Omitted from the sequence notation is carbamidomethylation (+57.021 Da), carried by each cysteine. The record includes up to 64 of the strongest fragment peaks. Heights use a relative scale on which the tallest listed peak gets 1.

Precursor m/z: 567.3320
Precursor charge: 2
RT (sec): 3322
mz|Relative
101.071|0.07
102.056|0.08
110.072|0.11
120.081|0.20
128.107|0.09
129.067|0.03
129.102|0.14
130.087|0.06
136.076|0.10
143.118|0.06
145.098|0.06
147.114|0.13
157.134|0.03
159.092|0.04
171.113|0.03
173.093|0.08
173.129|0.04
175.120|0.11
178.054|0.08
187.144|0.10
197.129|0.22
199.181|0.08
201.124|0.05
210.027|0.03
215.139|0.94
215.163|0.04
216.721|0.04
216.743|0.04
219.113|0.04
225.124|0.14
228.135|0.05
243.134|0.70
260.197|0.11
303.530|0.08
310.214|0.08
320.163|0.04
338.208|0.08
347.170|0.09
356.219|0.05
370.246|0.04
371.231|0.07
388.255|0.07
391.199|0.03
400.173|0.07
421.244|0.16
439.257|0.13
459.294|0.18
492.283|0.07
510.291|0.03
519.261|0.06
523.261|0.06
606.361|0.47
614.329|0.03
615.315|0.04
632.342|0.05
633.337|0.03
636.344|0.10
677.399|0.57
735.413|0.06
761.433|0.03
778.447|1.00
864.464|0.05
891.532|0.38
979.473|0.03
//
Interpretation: ELITAFAQLK, probability 99%
Modified residues: none | Elemental formula: C53H88N12O15 | Precursor error: +0.2 ppm | Source protein: Fumarate hydratase class II (fumC, A0ABT6TTG7) | Observed mass: 1132.649 Da | Order not shown by the fragments: E1-L2
Peak assignments:
y1+ 147.114
y2+ 260.197
y3+ 388.255
y4+ 459.294
y5+ 606.361
y6+ 677.399
y7+ 778.447
y8+ 891.532
b2+ 243.134
b3+ 356.219
y1-H2O+ 129.102
y1-NH3+ 130.087
y3-H2O+ 370.246
y3-NH3+ 371.231
b2-H2O+ 225.124
b3-H2O+ 338.208
b4-H2O+ 439.257
b5-H2O+ 510.291
a1+ 102.056
a2+ 215.139
internal-TA-CO 145.098
internal-TA 173.093
internal-AF 219.113
internal-TAF 320.163
internal-FAQ 347.170
internal-TAFA 391.199
imm. Q 101.071
imm. F 120.081

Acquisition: The sample material stems from Cohnella sp. Recorded for this sample: strain: 56 VKM B-36720; genome: JAZDQE000000000; material: culture supernatant (secretome); extract: in-gel tryptic digest. The enzyme used for digestion was trypsin. Instrument = Q Exactive HF; fragmentation = HCD.